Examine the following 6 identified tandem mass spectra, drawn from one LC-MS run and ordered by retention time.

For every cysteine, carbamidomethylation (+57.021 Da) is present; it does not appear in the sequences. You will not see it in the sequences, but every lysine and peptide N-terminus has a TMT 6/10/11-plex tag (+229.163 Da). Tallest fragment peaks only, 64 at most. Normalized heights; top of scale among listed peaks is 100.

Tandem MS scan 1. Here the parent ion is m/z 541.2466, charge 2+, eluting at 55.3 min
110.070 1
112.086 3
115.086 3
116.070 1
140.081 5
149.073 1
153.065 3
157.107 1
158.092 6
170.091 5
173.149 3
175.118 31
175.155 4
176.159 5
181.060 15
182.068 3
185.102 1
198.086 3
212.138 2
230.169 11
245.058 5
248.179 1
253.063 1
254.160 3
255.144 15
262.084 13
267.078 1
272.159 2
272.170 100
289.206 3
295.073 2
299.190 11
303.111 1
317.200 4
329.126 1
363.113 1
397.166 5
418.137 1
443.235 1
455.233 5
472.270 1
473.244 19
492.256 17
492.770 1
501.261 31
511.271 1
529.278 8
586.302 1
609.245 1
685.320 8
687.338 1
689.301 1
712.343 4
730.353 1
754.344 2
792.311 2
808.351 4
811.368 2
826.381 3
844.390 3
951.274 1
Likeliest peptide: S[Phospho]PDGGSPR
Match confidence: very likely
Alternative assignments: SPDGGS[Phospho]PR [long shot]
Positional isomers that this scan does not fully resolve.
Ions assigned, taking the likeliest candidate: y1 +R (175.12) | y2 +P (272.17) | y5 +GGS (473.24) | y7 +PD (685.32) | b1 +S[Phospho] (397.17) | b3 +PD (609.25) | y1-H2O (157.11) | y1-NH3 (158.09) | y2-H2O (254.16) | y2-NH3 (255.14) | y5-H2O (455.23) | b3-H3PO4 (511.27) | b6-H3PO4 (712.34) | b6-H2O (792.31) | p-H3PO4^2 (492.26) | Imm-R-NH3 (112.09) | cleaved tag (230.17)

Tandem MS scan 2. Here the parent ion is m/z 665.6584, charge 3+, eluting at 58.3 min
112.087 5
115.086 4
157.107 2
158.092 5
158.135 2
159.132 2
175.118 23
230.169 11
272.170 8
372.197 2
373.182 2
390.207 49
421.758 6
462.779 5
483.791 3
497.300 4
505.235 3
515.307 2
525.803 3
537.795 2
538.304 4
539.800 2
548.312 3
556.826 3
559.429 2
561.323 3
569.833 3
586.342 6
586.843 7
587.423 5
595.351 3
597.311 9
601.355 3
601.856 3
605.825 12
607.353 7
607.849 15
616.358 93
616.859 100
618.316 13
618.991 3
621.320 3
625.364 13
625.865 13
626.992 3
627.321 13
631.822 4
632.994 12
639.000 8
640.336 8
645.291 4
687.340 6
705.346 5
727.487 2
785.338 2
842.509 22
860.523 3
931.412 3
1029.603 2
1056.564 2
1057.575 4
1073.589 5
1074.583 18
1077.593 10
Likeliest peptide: GRAPQAREDS[Phospho]PGSTTR
Match confidence: very likely
Ions assigned: y1 +R (175.12) | y6 (618.32) | b7^2 (483.79) | b8^2 +E (548.31) | b9^2 +D (605.83) | y1-H2O (157.11) | y1-NH3 (158.09) | y7-H3PO4 (687.34) | y9-H3PO4 (931.41) | b3-NH3 (497.30) | b8-NH3^2 (539.80) | b9-NH3^2 (597.31) | b10-H3PO4^2 (640.34) | p-H3PO4^3 (632.99) | Imm-R-NH3 (112.09) | cleaved tag (230.17)

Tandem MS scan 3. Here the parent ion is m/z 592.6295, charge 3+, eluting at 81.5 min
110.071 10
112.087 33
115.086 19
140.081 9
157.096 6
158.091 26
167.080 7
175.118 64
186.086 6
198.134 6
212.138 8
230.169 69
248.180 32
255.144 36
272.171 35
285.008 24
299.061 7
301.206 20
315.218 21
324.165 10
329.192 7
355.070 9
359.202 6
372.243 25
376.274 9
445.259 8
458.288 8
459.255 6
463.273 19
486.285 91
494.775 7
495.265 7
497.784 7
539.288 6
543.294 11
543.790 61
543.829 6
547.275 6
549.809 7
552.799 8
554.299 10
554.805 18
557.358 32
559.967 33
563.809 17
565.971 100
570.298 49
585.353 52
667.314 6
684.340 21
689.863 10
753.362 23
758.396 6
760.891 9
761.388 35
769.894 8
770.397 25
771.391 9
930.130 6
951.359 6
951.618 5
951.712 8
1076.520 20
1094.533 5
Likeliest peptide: AANVPSRS[Phospho]NPNSPR
Match confidence: near certain
Ions assigned: y1 +R (175.12) | y2 +P (272.17) | y3 +S (359.20) | y5 +PN (570.30) | y6 +N (684.34) | b1 +A (301.21) | b2 +A (372.24) | b3 +N (486.29) | b4 +V (585.35) | b7^2 +PSR (463.27) | y1-NH3 (158.09) | y2-NH3 (255.14) | y6-NH3 (667.31) | y7-H3PO4 (753.36) | y10-H3PO4^2 (547.28) | b8-H3PO4^2 (497.78) | b9-H3PO4^2 (554.81) | a3 (458.29) | a4 (557.36) | p-H3PO4^3 (559.97) | internal AN (186.09) | Imm-R-NH3 (112.09) | cleaved tag (230.17)

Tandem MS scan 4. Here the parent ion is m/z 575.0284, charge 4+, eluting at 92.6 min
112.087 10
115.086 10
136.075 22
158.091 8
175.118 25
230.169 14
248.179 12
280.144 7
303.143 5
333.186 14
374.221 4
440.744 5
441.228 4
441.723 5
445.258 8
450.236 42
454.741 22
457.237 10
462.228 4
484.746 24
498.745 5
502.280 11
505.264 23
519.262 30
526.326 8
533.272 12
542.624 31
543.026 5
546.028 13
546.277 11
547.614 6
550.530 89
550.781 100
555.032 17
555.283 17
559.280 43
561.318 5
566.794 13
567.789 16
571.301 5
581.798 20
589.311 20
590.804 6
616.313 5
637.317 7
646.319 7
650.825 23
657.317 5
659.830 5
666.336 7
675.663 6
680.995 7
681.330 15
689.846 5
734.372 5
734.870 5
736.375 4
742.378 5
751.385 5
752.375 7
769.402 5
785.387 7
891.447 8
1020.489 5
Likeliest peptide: SGAGSYREPPS[Phospho]PSRPESAR
Match confidence: near certain
Ions assigned: y1 +R (175.12) | y3 +SA (333.19) | y4 +E (462.23) | y5 +P (559.28) | y5^2 (280.14) | y8^2 +PSR (450.24) | b2 +SG (374.22) | b3 +A (445.26) | b4 +G (502.28) | b5 +S (589.31) | b6 +Y (752.38) | b7^2 +R (454.74) | b8^2 +E (519.26) | b9^2 +P (567.79) | b10^2 +P (616.31) | y1-NH3 (158.09) | y7-NH3 (785.39) | y8-H2O^2 (441.23) | y8-NH3^2 (441.72) | y9-H3PO4^2 (484.75) | y10-H3PO4^2 (533.27) | y11-H3PO4^2 (581.80) | y12-H3PO4^2 (646.32) | b5-H2O (571.30) | b7-NH3 (891.45) | b8-NH3 (1020.49) | b11-H3PO4^2 (650.83) | a5 (561.32) | p-H3PO4^4 (550.53) | Imm-R-NH3 (112.09) | Imm-Y (136.08) | cleaved tag (230.17) | p-H3PO4^4 M+1 (550.78)

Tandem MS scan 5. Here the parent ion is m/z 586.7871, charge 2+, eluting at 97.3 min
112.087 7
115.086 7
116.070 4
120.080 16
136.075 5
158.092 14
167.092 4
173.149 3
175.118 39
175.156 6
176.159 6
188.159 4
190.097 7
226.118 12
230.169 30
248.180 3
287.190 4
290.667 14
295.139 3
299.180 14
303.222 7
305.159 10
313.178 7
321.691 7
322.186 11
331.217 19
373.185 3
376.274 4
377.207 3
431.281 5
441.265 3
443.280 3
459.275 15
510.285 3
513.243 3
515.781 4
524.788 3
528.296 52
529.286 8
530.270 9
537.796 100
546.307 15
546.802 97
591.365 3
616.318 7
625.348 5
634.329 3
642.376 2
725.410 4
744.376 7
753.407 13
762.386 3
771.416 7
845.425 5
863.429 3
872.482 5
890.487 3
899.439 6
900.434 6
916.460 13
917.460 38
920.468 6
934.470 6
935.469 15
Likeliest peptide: TQS[Phospho]PQFR
Match confidence: near certain
Ions assigned: y1 +R (175.12) | y2 +F (322.19) | b1 +T (331.22) | b2 +Q (459.28) | y1-NH3 (158.09) | y2-NH3 (305.16) | y4-H2O (529.29) | y4-NH3 (530.27) | y5-H3PO4 (616.32) | y6-H3PO4 (744.38) | b2-H2O (441.27) | b3-H3PO4 (528.30) | b4-H3PO4 (625.35) | b5-H3PO4 (753.41) | a1 (303.22) | a2 (431.28) | p-H3PO4^2 (537.80) | internal PQ (226.12) | internal PQF (373.19) | Imm-R-NH3 (112.09) | Imm-F (120.08) | cleaved tag (230.17)

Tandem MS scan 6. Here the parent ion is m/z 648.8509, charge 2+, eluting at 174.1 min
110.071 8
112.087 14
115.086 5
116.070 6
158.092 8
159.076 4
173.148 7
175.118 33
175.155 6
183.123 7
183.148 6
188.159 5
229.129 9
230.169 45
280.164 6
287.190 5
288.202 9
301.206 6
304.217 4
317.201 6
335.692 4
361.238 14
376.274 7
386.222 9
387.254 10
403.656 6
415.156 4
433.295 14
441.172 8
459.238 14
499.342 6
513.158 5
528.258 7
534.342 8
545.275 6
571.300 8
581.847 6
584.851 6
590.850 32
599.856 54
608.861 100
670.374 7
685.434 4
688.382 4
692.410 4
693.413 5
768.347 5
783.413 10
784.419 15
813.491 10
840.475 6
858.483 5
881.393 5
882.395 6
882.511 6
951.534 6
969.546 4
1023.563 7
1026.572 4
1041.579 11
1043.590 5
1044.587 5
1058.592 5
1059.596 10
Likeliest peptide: SS[Phospho]GAGVLGLAR
Match confidence: near certain
Ions assigned: y1 +R (175.12) | y7 (685.43) | y9 +GA (813.49) | b1 +S (317.20) | b6 (768.35) | y1-NH3 (158.09) | y2-NH3 (229.13) | y10-H3PO4 (882.51) | b2-H3PO4 (386.22) | b5-H3PO4 (571.30) | b6-H3PO4 (670.37) | b8-H3PO4 (840.48) | p-H3PO4^2 (599.86) | Imm-R-NH3 (112.09) | cleaved tag (230.17)

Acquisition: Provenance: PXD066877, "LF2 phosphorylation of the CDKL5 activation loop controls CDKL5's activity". Origin (species): Chlamydomonas reinhardtii. Sample details: method: TMT 6-plex, Q Exactive Plus. Proteolysis: trypsin. The peptide ions were fragmented by HCD.